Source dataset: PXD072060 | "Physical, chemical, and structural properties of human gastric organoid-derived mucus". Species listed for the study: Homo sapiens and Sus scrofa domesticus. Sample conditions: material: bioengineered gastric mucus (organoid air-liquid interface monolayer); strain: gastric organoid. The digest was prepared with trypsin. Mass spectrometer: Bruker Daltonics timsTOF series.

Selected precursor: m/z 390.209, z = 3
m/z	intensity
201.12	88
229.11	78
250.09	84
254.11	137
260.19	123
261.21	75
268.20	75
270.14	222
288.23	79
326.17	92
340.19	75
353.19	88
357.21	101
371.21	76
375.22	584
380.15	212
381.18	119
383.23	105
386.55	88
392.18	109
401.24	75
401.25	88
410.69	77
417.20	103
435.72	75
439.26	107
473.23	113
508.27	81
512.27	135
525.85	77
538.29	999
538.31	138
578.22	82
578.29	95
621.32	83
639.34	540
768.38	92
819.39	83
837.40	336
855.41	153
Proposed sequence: LSISETYDLK, 0.99
PTMs: none | Chemical formula: C52H85N11O19 | Calculated mass: 1167.6023 Da | Bond coverage: 7 of 9 | Protein's organism: Bos taurus | Measured neutral mass: 1167.605 Da
Matched peaks: b2 201.12, y2 260.19, y3-18 357.21, y3 375.22, internal TYD 380.15, internal YDL 392.18, b4 401.24, internal SISE 417.20, b5-18 512.27, y4 538.29, y5-18 621.32, y5 639.34, y6 768.38, y7-18 837.40, y7 855.41